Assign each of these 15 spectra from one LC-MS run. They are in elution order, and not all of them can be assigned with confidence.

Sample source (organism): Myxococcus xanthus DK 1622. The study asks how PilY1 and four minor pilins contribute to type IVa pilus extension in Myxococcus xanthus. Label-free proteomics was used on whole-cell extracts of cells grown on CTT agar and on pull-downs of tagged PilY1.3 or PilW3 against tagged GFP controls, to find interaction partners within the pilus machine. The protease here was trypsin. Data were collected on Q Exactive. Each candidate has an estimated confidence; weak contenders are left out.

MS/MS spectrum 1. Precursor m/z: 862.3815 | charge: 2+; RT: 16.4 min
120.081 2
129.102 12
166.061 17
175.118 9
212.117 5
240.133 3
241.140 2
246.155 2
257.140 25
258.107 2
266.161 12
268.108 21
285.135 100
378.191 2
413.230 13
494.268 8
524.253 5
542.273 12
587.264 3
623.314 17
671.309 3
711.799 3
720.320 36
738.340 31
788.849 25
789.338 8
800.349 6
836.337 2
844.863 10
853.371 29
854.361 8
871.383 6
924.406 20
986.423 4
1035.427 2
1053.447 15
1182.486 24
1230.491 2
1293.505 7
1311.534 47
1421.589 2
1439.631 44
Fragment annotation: nothing assigned
Ranked matches: unknown
Neutral mass: 1722.748 Da

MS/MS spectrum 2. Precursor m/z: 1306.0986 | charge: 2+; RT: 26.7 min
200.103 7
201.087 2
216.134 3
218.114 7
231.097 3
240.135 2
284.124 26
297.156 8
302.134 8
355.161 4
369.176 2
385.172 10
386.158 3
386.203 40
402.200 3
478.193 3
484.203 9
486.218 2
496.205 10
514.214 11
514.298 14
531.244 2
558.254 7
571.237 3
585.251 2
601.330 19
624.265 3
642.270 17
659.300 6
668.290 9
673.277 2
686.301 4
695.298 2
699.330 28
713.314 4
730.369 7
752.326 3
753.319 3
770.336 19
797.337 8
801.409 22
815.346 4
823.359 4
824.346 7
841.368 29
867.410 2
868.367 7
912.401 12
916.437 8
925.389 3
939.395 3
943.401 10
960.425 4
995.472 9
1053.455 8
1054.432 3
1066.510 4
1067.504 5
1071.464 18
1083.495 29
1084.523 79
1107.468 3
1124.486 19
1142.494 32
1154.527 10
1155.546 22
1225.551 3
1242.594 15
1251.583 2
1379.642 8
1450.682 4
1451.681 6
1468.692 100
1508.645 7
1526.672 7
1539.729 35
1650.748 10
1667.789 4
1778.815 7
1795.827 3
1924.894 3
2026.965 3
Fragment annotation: nothing assigned
Ranked matches: no confident match
Neutral mass: 2610.183 Da
A peptide near this m/z would explain some peaks: TEAPADTEQQAPESAPADAESKPAQA, 2+, precursor 1305.59. Ions: 218.114 -> y2, 231.097 -> b2, 302.134 -> b3, 386.203 -> y4, 514.298 -> y5, 585.251 -> b6, 601.330 -> y6, 686.301 -> b7, 730.369 -> y7, 801.409 -> y8, 815.346 -> b8, 916.437 -> y9, 943.401 -> b9, 1071.464 -> b10, 1084.523 -> y11, 1142.494 -> b11, 1242.594 -> y13, 1468.692 -> y15, 1539.729 -> y16, 1667.789 -> y17, 1924.894 -> y19

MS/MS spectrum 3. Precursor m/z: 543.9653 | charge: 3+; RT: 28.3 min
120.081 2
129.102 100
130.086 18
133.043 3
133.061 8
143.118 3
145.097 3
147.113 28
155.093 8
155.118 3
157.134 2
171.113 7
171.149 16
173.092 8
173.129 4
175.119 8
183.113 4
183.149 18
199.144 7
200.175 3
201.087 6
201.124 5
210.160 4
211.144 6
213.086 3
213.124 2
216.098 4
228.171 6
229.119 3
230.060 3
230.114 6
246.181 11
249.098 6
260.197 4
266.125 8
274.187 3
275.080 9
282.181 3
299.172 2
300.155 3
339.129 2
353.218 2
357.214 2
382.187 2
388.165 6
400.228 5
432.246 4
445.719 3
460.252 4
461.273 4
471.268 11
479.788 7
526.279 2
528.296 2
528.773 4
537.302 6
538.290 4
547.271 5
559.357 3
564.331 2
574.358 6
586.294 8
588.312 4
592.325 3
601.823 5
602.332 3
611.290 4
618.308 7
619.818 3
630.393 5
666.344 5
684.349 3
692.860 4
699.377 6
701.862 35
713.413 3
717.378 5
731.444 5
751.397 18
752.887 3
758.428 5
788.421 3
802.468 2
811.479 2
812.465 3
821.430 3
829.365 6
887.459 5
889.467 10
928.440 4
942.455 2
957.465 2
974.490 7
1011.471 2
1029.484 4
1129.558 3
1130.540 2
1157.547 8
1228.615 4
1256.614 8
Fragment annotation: nothing assigned
Ranked matches: not identified
Neutral mass: 1628.874 Da

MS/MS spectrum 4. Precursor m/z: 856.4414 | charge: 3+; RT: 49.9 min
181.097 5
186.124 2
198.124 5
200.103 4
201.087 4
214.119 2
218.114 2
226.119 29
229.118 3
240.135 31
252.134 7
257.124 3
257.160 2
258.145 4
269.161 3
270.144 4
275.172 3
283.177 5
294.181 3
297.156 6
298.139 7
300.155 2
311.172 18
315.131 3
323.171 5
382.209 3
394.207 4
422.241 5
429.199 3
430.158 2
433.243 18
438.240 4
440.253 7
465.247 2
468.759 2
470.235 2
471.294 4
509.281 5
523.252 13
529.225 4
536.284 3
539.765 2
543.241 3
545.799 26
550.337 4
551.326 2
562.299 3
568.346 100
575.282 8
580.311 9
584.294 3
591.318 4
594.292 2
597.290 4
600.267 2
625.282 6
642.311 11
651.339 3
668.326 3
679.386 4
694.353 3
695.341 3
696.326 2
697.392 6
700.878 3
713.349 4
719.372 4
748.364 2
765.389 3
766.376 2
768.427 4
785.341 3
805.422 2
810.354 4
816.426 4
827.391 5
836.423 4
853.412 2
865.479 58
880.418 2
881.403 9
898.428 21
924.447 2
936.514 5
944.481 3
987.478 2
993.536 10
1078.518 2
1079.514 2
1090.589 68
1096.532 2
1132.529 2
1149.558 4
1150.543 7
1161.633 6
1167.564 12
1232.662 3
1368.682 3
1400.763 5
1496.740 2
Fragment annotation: nothing assigned
Ranked matches: no confident match
Neutral mass: 2566.302 Da

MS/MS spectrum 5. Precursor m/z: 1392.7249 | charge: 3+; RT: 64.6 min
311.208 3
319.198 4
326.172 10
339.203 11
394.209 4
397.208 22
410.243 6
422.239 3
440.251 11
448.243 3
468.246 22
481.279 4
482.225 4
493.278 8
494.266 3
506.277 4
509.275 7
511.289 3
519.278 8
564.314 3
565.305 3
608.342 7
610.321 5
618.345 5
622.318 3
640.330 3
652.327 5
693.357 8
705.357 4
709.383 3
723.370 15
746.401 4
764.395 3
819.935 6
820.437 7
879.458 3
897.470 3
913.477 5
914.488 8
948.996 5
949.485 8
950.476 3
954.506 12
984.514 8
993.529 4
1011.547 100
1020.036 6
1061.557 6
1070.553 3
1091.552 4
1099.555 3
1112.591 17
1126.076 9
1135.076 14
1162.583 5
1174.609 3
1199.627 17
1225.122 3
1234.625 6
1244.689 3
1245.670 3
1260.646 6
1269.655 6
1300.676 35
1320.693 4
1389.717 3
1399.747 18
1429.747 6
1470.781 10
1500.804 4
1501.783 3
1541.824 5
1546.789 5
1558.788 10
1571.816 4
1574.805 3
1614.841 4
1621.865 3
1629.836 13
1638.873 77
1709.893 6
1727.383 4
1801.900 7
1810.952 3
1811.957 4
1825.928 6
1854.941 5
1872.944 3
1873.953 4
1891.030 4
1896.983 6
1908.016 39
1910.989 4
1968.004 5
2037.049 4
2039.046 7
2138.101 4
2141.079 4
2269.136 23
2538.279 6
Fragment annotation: nothing assigned
Ranked matches: no peptide assigned
Neutral mass: 4175.153 Da

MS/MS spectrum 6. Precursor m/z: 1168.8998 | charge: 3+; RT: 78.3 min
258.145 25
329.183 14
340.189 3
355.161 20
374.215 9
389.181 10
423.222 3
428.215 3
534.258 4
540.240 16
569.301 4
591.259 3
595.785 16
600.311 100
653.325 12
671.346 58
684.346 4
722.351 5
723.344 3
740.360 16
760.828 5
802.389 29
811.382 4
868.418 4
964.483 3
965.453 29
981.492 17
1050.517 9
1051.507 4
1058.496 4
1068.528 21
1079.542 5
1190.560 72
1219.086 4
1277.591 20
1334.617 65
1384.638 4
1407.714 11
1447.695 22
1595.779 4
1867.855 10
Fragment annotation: nothing assigned
Ranked matches: unidentified
Neutral mass: 3503.678 Da

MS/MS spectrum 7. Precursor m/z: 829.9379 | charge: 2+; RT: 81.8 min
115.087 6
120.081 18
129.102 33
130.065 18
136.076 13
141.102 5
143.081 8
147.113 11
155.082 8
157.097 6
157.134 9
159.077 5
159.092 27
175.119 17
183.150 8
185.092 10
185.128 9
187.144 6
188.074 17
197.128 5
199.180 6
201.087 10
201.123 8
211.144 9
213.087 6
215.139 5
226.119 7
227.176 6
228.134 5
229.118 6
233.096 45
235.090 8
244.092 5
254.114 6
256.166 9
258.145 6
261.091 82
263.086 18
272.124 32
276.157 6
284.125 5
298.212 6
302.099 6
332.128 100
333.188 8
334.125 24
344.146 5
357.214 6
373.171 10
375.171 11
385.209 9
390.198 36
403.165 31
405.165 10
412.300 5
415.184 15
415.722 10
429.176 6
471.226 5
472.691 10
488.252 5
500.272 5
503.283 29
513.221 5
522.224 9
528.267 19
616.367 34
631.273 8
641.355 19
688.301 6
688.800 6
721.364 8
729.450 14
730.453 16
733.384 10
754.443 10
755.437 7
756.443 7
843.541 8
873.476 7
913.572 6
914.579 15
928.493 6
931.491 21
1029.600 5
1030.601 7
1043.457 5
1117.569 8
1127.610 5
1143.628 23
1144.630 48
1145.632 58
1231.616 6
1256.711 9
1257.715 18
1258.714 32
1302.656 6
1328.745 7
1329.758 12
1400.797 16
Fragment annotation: nothing assigned
Ranked matches: not identified
Neutral mass: 1657.861 Da
A peptide near this m/z would explain some peaks: MEAALNDALILINEK, 2+, precursor 829.45. Ions: 147.113 -> y1, 261.091 -> b2, 276.157 -> y2, 332.128 -> b3, 390.198 -> y3, 403.165 -> b4, 503.283 -> y4, 616.367 -> y5, 729.450 -> y6, 913.572 -> y8

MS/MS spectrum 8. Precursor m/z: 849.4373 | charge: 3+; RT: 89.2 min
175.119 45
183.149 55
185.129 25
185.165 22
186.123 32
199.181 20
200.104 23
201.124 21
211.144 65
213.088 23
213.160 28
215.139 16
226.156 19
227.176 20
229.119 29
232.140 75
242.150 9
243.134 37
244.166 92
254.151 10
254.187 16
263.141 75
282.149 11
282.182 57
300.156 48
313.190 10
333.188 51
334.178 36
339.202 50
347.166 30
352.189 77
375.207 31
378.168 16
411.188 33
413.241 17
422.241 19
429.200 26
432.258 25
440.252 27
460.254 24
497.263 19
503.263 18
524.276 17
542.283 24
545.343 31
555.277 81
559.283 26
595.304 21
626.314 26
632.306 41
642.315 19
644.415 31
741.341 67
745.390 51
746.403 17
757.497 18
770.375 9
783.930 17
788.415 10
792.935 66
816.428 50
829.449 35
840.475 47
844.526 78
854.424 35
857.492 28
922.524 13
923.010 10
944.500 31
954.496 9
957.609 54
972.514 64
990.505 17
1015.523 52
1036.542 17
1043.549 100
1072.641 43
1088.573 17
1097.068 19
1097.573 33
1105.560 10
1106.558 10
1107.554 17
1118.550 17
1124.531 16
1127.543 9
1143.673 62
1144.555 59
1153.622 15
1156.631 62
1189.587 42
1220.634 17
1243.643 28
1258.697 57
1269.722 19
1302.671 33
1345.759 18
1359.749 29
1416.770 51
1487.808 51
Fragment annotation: nothing assigned
Ranked matches: unidentified
Neutral mass: 2545.290 Da

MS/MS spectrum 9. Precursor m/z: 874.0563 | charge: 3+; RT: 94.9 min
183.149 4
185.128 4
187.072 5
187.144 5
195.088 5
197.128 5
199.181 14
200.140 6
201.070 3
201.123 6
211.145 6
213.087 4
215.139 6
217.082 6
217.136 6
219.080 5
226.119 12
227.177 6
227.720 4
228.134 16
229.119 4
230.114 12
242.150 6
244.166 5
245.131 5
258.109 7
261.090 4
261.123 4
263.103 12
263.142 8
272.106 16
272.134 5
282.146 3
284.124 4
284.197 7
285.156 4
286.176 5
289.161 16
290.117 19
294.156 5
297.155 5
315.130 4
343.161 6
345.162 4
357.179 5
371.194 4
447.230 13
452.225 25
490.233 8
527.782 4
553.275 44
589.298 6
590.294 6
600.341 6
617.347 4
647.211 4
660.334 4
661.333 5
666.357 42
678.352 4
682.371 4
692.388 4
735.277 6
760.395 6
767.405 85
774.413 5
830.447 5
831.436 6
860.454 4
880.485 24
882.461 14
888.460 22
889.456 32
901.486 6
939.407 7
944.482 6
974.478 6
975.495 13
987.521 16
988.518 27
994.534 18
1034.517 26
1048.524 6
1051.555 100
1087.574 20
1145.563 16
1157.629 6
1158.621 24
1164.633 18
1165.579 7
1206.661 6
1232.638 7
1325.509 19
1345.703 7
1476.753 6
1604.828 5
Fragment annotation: 289.161 -> y2 +NR, 830.447 -> y7, 901.486 -> y8 +A, 228.134 -> b3 +IGG, 343.161 -> b4 +D, 272.134 -> y2-NH3, 200.140 -> a3
Ranked matches:
  IGGDEDEQPLNEM[+15.9949]M[+15.9949]QAIASNRNR - uncertain, 45%
  none of these - uncertain, 55%
Neutral mass: 2619.147 Da
Likely also present: TALQNAASVSSLMLTTEAMVAERPK, 3+, precursor 873.79. Ions: 244.166 -> y2, 286.176 -> b3, 600.341 -> y5, 1345.703 -> y12, 1476.753 -> y13

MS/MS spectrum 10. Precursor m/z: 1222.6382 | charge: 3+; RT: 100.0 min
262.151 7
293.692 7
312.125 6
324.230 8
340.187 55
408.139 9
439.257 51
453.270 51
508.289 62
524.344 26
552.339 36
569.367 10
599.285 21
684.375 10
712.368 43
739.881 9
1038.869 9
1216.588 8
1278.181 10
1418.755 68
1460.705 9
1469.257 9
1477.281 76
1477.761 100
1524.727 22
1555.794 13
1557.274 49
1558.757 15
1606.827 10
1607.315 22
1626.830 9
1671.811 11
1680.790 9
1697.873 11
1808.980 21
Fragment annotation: nothing assigned
Ranked matches: none found
Neutral mass: 3664.893 Da

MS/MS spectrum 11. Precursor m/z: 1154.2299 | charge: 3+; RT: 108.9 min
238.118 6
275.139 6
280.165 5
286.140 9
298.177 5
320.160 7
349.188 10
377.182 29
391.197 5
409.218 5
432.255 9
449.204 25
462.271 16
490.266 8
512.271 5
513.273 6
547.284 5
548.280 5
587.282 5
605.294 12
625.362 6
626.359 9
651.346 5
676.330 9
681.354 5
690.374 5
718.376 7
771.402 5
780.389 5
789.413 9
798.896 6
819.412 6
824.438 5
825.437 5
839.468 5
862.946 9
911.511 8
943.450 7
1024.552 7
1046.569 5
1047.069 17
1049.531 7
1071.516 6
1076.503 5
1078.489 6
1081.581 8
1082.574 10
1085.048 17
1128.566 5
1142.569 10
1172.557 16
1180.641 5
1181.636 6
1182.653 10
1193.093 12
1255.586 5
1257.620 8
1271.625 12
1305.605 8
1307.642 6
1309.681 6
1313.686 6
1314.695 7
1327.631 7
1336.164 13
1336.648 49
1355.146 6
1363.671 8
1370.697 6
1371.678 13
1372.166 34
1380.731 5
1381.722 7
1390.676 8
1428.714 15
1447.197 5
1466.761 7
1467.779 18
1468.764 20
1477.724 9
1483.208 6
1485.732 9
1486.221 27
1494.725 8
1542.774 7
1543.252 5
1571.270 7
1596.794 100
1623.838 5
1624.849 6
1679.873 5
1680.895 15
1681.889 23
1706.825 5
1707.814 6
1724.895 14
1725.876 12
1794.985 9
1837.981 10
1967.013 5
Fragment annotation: nothing assigned
Ranked matches: none found
Neutral mass: 3459.668 Da

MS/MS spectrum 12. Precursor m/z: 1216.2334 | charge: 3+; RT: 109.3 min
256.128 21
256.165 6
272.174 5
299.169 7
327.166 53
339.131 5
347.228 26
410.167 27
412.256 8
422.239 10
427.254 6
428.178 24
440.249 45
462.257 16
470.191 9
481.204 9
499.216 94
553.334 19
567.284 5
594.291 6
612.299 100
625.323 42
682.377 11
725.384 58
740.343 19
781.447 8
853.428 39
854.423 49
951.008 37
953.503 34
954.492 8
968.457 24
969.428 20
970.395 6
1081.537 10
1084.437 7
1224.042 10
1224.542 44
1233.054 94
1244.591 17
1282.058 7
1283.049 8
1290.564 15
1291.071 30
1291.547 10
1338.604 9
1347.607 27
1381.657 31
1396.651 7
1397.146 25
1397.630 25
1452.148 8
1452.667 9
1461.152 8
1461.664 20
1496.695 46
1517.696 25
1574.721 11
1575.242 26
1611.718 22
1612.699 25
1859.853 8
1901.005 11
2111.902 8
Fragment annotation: nothing assigned
Ranked matches: no reliable match
Neutral mass: 3645.678 Da

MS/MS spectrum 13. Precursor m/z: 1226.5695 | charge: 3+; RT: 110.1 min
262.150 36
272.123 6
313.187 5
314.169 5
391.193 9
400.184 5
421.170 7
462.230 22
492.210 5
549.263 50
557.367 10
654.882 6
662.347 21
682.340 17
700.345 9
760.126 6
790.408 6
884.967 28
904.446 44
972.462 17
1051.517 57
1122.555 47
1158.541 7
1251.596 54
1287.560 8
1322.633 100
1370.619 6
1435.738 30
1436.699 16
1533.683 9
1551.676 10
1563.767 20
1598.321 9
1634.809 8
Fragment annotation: nothing assigned
Ranked matches: unknown
Neutral mass: 3676.687 Da

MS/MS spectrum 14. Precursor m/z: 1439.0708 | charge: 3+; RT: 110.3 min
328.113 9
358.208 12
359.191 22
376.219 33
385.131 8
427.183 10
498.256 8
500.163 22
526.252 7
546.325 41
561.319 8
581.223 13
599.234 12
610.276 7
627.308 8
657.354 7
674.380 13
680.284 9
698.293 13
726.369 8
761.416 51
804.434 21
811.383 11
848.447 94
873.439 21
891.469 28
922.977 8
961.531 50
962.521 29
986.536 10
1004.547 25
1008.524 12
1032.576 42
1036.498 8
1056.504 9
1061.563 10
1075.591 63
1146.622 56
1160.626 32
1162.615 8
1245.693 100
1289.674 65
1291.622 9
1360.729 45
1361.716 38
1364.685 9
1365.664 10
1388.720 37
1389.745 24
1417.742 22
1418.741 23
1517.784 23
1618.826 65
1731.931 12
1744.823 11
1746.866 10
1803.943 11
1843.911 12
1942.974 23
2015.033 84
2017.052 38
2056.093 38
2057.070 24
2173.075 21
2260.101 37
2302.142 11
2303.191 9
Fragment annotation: nothing assigned
Ranked matches: unassigned
Neutral mass: 4314.191 Da

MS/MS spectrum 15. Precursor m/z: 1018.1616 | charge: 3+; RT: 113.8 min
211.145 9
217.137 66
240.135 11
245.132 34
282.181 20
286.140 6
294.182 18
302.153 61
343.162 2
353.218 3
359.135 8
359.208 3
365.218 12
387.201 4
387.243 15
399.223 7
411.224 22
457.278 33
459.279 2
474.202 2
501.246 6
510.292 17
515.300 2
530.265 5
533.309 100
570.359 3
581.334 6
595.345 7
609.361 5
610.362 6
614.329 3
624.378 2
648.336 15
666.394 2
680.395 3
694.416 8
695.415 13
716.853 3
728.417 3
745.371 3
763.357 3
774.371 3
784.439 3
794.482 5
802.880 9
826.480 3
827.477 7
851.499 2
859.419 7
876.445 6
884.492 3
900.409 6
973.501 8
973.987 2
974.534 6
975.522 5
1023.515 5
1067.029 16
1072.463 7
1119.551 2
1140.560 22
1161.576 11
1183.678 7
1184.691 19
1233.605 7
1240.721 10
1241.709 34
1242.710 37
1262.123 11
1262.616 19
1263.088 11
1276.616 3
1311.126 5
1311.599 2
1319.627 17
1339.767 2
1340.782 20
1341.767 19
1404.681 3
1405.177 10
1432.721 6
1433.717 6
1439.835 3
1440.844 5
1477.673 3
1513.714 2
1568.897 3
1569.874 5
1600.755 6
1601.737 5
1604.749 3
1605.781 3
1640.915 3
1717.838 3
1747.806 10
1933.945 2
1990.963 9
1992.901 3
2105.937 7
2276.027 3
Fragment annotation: 294.182 -> y2 +FK, 365.218 -> y3 +A, 533.309 -> y5 +PA, 648.336 -> y6 +D, 763.357 -> y7 +D, 876.445 -> y8 +L, 975.522 -> y9 +V, 1161.576 -> y11 +GE, 1276.616 -> y12 +D, 1432.721 -> y13 +R, 716.853 -> y13++, 245.132 -> b2 +ML, 302.153 -> b3 +G, 530.265 -> b5 +LD, 859.419 -> y8-NH3, 217.137 -> a2, 240.135 -> internal PAA, 286.140 -> internal GLD, 343.162 -> internal GLDG, 359.135 -> internal DGW, 387.201 -> internal PAAF, 399.223 -> internal LGLD, 1433.717 -> y13 isotope
Ranked matches:
  MLGLDGWFSTNILGNRDGEVLDDPAAFK isolated at M+1 - probable, 90%
Chemical formula: C136H207N35O43S; Backbone bonds with an ion: 13 of 27; Neutral mass: 3051.463 Da (M+1 peak)
Likely also present: LAPLAEVVGPLFGAQIPAAAK, 2+, precursor 1017.10. Ions: 282.181 -> b3, 457.278 -> y5, 570.359 -> y6, 595.345 -> b6, 694.416 -> b7, 826.480 -> y9, 1183.678 -> y12, 1339.767 -> y14